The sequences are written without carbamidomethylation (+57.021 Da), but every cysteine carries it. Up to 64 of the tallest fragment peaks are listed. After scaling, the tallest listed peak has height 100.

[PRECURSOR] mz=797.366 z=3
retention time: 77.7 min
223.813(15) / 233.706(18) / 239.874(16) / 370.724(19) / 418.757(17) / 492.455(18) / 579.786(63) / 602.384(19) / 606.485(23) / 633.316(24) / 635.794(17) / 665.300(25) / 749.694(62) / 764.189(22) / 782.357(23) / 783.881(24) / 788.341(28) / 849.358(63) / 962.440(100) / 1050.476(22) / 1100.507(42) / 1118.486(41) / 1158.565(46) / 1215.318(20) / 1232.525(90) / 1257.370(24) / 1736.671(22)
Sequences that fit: no confident match

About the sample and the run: Organism of origin: Homo sapiens. Sample conditions: strain: HEK293F; material: purified mGlu3-beta-arrestin1-scFv30 protein complex; genotype: co-expression of FLAG-mGlu3, beta-arrestin1-scFv30 and GRK2; medium: SMM293-TII expression medium; time: 48 h post-transfection; extract: Fe-NTA phosphopeptide enrichment of tryptic digest. Digested with trypsin. Setup: Orbitrap Fusion, CID.